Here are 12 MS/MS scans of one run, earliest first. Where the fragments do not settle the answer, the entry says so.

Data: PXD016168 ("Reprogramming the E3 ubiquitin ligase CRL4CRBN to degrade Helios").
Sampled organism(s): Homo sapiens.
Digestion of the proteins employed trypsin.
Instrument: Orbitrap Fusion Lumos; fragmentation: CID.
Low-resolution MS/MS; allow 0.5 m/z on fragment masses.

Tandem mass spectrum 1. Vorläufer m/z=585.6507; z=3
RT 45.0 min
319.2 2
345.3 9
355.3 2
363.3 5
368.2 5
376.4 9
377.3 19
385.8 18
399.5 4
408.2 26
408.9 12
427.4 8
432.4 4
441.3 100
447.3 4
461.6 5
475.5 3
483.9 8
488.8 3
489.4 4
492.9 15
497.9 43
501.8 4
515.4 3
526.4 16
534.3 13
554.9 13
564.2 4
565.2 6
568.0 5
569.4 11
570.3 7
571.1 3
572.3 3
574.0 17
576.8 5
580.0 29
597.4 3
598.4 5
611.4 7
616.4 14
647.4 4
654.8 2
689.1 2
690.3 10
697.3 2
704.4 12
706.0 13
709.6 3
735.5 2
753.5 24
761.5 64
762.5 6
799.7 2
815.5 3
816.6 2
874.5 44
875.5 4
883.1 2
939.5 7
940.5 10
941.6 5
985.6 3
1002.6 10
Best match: [TMT6plex]-N[Deamidated]GLTHQLGGLSQGSR, 0.99
Protein: NF-kappa-B-activating protein (NKAP, Q8N5F7)
Peak labels:
y3+: 319.2
b1+: 345.3
b5++: 377.3
b6++: 441.3
y4+: 447.3
y10-H2O++: 492.9
b7++: 497.9
y10++: 501.8
b3+: 515.4
b8++: 526.4
y5+: 534.3
b9++: 554.9
p-H2O+++: 580.0
b4-H2O+: 598.4
b10++: 611.4
b4+: 616.4
y6+: 647.4
y7+: 704.4
y14++: 706.0
b5-H2O+: 735.5
b5+: 753.5
y8+: 761.5
y8+ 13C: 762.5
y9+: 874.5
y9+ 13C: 875.5
y10+: 1002.6

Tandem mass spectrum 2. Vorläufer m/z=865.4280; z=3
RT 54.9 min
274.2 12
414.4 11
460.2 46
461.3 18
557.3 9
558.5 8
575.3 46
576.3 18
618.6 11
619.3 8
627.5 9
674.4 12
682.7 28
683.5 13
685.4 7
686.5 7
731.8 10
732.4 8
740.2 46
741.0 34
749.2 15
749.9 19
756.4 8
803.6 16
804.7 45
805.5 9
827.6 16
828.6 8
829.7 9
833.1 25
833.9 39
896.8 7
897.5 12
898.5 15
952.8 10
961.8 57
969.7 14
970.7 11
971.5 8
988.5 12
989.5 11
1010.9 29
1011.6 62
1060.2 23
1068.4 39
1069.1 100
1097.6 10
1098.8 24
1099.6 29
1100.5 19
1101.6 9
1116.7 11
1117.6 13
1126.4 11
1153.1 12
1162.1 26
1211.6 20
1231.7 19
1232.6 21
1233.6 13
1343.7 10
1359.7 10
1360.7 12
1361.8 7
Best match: [TMT6plex]-DVLQAAAAEHQDQGQEVN[Deamidated]GEVR, 0.99
Protein: Golgin subfamily A member 3 (GOLGA3, Q08378)
Peak labels:
y2+: 274.2
y4+: 460.2
y4+ 13C: 461.3
b3+ or y5-H2O+: 557.3
y5+: 575.3
y5+ 13C: 576.3
b10++: 618.6
y6+: 674.4
b11++: 682.7
b4+: 685.4
b12++: 740.2
y13++: 749.2
b5+: 756.4
b6+: 827.6
b6+ 13C: 828.6
b15++: 896.8
b7+: 898.5
b8+: 969.7
b8+ 13C: 970.7
y9+: 988.5
b18++: 1068.4
b9+: 1098.8
y10-NH3+: 1099.6
y10-NH3+ 13C: 1100.5
y10+ or y21-H2O++: 1116.7
y11+: 1231.7
y12+: 1359.7

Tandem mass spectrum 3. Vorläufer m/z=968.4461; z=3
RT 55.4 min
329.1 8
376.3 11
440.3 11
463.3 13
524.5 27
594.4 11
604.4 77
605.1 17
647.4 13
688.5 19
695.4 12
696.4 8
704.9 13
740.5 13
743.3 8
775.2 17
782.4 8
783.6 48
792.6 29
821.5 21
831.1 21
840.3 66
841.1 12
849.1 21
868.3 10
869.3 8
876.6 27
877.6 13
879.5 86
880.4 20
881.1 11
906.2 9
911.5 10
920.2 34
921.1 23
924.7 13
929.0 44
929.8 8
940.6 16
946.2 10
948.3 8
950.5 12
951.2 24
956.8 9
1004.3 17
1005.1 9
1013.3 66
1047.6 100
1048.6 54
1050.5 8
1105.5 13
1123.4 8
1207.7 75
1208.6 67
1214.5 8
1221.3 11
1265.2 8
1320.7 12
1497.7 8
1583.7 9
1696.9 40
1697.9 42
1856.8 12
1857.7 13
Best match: [TMT6plex]-GGAGN[Deamidated]TSTSC[Carbamidomethyl]GDSNSIC[Carbamidomethyl]PAPSTMSK[TMT6plex], 0.90
Protein: Ribose-5-phosphate isomerase (RPIA, P49247)
Peak labels:
y1+: 376.3
y6++: 440.3
y2+: 463.3
y8++: 524.5
y3+: 594.4
y9++: 604.4
b6+: 688.5
y4+: 695.4
b7+: 775.2
y5+: 782.4
b15-H2O++: 783.6
b15++: 792.6
b16-H2O++: 840.3
b16++: 849.1
b8+: 876.6
b8+ 13C: 877.6
y6+: 879.5
y6+ 13C: 880.4
b17-H2O++: 920.2
b17++: 929.0
y7+: 950.5
b19-H2O++: 1004.3
b19++: 1013.3
y8+: 1047.6
y8+ 13C: 1048.6
b10-H2O+ or b21++: 1105.5
b10+: 1123.4
y9+: 1207.7
y9+ 13C: 1208.6
b23++: 1221.3
y10+: 1320.7
b15+: 1583.7
b16+: 1696.9
b16+ 13C: 1697.9
b17+: 1856.8
b17+ 13C: 1857.7

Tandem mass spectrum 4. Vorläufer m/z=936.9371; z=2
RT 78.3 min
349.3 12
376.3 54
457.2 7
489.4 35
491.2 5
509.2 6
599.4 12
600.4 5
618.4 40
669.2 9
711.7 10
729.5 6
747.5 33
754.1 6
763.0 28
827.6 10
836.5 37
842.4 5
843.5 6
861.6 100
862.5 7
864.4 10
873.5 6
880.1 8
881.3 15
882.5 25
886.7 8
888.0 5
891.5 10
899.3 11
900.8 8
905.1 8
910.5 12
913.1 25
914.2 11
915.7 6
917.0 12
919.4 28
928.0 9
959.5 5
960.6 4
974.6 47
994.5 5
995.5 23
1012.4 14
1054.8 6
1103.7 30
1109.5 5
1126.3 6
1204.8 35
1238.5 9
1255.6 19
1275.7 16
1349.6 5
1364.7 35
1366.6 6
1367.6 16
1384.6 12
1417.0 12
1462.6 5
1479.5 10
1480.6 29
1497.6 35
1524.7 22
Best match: NSFC[Carbamidomethyl]C[Carbamidomethyl]TELNEEIK[TMT6plex], 0.99
Protein: Histone-lysine N-methyltransferase SETD2 (SETD2, Q9BYW2)
Peak labels:
b3+: 349.3
y1+: 376.3
y2+: 489.4
b4-H2O+: 491.2
b4+: 509.2
y3+: 618.4
b5+: 669.2
y4-H2O+: 729.5
y4+: 747.5
y10-H2O++: 754.1
y10++: 763.0
y11-H2O++: 827.6
y11++: 836.5
y5-H2O+: 843.5
y5+: 861.6
y5+ 13C: 862.5
y12++: 880.1
b7-H2O+: 881.3
b7+: 899.3
p-H2O++: 928.0
y6+: 974.6
b8-H2O+: 994.5
b8-NH3+: 995.5
b8+: 1012.4
y7+: 1103.7
b9-NH3+: 1109.5
y8+: 1204.8
b10-NH3+: 1238.5
b10+: 1255.6
y9+: 1364.7
b11-H2O+: 1366.6
b11-NH3+: 1367.6
b11+: 1384.6
b12-H2O+: 1479.5
b12-NH3+: 1480.6
b12+: 1497.6
y10+: 1524.7

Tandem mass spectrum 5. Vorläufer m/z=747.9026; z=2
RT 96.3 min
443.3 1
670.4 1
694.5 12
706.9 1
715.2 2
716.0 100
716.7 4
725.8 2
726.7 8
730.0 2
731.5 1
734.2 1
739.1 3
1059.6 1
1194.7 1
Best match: [TMT6plex]-AAAGGLAM[Oxidation]LTSMR, 0.50; alternatively [TMT6plex]-AAAGGLAMLTSM[Oxidation]R, 0.35
Protein: Protein unc-45 homolog A (UNC45A, Q9H3U1)
Peak labels (best match):
b3+: 443.3
b6+: 670.4
p-H2O++: 739.1

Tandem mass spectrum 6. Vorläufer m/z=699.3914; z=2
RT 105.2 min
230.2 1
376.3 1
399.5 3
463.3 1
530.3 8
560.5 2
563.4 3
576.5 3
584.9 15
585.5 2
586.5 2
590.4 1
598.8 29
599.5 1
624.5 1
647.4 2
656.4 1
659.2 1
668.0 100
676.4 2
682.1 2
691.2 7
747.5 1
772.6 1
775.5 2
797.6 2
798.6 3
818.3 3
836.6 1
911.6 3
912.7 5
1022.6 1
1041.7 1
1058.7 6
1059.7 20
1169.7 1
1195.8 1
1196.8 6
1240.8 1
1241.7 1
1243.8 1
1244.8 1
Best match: [TMT6plex]-QGGLLVNFHPS, 0.99
Protein: Cullin-associated NEDD8-dissociated protein 1 (CAND1, Q86VP6)
Peak labels:
b4+: 585.5
b9++: 598.8
b6+: 797.6
b7+: 911.6
b8+: 1058.7
b9+: 1195.8

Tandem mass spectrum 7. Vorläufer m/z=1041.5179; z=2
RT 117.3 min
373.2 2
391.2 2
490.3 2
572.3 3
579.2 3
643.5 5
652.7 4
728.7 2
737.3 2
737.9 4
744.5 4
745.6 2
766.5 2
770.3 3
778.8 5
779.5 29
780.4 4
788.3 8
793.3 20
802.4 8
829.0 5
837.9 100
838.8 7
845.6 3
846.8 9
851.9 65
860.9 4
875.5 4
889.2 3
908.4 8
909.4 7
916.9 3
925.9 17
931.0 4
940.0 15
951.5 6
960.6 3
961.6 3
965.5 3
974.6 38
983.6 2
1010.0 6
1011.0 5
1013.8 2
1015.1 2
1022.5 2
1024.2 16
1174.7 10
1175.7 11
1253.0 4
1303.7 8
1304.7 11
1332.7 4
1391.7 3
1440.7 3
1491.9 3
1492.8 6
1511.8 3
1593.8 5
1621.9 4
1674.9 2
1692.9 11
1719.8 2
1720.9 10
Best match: [TMT6plex]-ENVATTDTLESTTVGTS[Formyl]V, 0.35
Peak labels:
y4-H2O+: 373.2
y4+: 391.2
y5+: 490.3
b3+: 572.3
b4+: 643.5
b5+: 744.5
b5+ 13C: 745.6
y8+: 779.5
y8+ 13C: 780.4
b6+: 845.6
y9+: 908.4
b7+: 960.6
b9+: 1174.7
b10+: 1303.7
b12+: 1491.9
y15-H2O+: 1492.8
b14-NH3+: 1674.9
a15+: 1720.9

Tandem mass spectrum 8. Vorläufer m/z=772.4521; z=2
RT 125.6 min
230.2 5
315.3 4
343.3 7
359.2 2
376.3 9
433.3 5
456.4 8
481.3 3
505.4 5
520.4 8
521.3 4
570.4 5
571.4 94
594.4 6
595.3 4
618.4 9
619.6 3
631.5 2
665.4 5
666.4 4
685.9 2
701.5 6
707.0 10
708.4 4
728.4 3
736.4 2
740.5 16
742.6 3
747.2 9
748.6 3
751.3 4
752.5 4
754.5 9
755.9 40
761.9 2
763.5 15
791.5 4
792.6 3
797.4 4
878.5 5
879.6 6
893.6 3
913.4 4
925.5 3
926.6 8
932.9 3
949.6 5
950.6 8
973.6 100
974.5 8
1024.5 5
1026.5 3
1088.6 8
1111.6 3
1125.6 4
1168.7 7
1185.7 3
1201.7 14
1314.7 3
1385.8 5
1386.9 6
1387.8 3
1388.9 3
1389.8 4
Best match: [TMT6plex]-ILN[Deamidated]PEEIEK[TMT6plex], 0.99
Protein: Proteasome subunit alpha type-7 (PSMA7, O14818)
Peak labels:
a1+: 315.3
b1+: 343.3
y1+: 376.3
b2+: 456.4
y2+: 505.4
b3+: 571.4
y3+: 618.4
y3+ 13C: 619.6
p-H2O++: 763.5
b5+: 797.4
b6+: 926.6
y6+: 973.6
y6+ 13C: 974.5
y7+: 1088.6
b8+: 1168.7
y8+: 1201.7

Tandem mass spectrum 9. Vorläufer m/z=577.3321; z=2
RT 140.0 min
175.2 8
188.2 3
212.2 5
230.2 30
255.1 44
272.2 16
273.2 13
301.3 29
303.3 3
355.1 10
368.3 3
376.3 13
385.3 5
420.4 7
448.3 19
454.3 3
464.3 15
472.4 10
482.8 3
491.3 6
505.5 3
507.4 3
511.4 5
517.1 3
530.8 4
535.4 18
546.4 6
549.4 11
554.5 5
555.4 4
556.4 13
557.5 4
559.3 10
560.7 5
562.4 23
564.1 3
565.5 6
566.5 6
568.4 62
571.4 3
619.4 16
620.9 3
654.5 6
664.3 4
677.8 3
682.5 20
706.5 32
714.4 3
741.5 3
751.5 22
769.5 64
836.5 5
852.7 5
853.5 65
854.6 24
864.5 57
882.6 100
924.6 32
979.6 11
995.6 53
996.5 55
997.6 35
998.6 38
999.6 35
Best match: [TMT6plex]-AFSFSLPR, 0.99
Protein: RAS guanyl-releasing protein 2 (RASGRP2, Q7LDG7)
Peak labels:
y1+: 175.2
y2+: 272.2
b1+: 301.3
y3-NH3+: 368.3
y3+: 385.3
a2+: 420.4
b2+: 448.3
y4-H2O+: 454.3
y4+: 472.4
a3+: 507.4
b3+: 535.4
p-H2O++: 568.4
y5+: 619.4
a4+: 654.5
b4-H2O+: 664.3
b4+: 682.5
y6+: 706.5
a5+: 741.5
b5-H2O+: 751.5
b5+: 769.5
y7-NH3+: 836.5
y7+: 853.5
y7+ 13C: 854.6
b6-H2O+: 864.5
b6+: 882.6
b7+: 979.6

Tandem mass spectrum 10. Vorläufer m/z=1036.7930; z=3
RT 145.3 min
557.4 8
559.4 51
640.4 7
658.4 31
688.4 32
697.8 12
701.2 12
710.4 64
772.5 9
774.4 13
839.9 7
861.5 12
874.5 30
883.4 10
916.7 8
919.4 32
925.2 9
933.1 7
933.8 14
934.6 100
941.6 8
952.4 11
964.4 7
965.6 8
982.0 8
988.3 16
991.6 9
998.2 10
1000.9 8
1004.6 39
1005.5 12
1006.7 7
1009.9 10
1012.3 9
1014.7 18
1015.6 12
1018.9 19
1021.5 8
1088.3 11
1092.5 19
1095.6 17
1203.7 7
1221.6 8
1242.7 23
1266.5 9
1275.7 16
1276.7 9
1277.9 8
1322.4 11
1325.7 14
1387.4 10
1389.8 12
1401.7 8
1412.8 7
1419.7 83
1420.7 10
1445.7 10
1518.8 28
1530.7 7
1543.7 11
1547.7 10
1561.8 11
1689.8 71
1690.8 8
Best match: [TMT6plex]-EES[Phospho]TYLPLTSMQPTEAM[Oxidation]GEEPSRAE, 0.70; alternatively [TMT6plex]-EESTY[Phospho]LPLTSMQPTEAM[Oxidation]GEEPSRAE, 0.15; alternatively [TMT6plex]-EEST[Phospho]YLPLTSMQPTEAM[Oxidation]GEEPSRAE, 0.10
Protein: Intercellular adhesion molecule 3 (ICAM3, P32942)
Peak labels (best match):
b3-H3PO4+: 557.4
y5+: 559.4
b4-H3PO4+: 658.4
y6+: 688.4
y13++: 710.4
y14++: 774.4
y15++: 839.9
y8+: 874.5
y16++: 883.4
b5+: 919.4
y17++: 933.8
p-H3PO4+++: 1004.6
y9+: 1021.5
y10+: 1092.5
y20++: 1095.6
y11-H2O+: 1203.7
y11+: 1221.6
b8+: 1242.7
b20++: 1275.7
b9-H2O+: 1325.7
y13-H2O+: 1401.7
b10-H2O+: 1412.8
y13+: 1419.7
y13+ 13C: 1420.7
b23++: 1445.7
y14-NH3+: 1530.7
b11-H2O+: 1543.7
y14+: 1547.7
b11+: 1561.8
b12+: 1689.8
b12+ 13C: 1690.8

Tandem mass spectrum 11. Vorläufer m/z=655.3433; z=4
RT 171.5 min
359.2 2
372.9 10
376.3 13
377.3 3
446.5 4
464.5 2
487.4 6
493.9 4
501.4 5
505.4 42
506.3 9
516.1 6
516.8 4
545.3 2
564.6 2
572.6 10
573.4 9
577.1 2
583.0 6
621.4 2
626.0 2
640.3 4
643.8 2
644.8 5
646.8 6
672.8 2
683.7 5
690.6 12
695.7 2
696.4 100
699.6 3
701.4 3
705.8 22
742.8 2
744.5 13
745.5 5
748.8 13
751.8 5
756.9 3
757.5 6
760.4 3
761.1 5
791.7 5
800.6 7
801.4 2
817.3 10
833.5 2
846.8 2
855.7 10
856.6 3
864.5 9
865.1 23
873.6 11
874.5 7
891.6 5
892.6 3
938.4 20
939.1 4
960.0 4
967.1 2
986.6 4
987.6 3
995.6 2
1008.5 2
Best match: [TMT6plex]-GDVAEGDLIEHFSQFGT[Dehydrated]VEK[TMT6plex], 0.80
Peak labels:
y5++: 372.9
y1+: 376.3
y1+ 13C: 377.3
y2-H2O+: 487.4
b3+: 501.4
y2+: 505.4
y2+ 13C: 506.3
b5+: 701.4
y5+: 744.5
y5+ 13C: 745.5
y12++: 817.3
b14-H2O++: 855.7
b14++ or y13-H2O++: 864.5
y6+: 891.6
y6+ 13C: 892.6
b15++: 938.4
b8+: 986.6
b8+ 13C: 987.6

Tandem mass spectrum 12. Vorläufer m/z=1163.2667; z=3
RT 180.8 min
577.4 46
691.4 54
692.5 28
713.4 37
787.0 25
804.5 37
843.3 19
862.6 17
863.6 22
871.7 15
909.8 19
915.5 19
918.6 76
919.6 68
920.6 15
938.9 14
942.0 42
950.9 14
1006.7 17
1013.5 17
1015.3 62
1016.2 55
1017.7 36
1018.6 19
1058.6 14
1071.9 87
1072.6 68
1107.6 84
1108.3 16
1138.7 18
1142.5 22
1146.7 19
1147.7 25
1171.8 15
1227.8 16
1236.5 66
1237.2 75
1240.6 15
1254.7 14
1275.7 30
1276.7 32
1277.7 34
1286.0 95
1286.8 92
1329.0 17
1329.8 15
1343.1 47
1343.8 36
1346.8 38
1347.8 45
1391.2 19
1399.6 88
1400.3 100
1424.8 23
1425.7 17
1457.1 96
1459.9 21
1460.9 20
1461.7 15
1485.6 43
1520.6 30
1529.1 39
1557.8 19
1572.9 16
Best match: [TMT6plex]-PVAHIDQFTADM[Oxidation]LGSAELAEEVNLNGSGK[TMT6plex], 0.99
Protein: T-complex protein 1 subunit delta (CCT4, P50991)
Peak labels:
y4+: 577.4
y5+: 691.4
y5+ 13C: 692.5
y6+: 804.5
b13++: 843.3
b6+: 862.6
b14++: 871.7
y7+: 918.6
b17++: 1015.3
y8+: 1017.7
y8+ 13C: 1018.6
b18++: 1071.9
y9+: 1146.7
b20++: 1171.8
b21++: 1236.5
y22-H2O++: 1240.6
y10+: 1275.7
b22++: 1286.0
b23++: 1343.1
y11+: 1346.8
b24++: 1399.6
b11+: 1424.8
b11+ 13C: 1425.7
y12+: 1459.9
y12+ 13C: 1460.9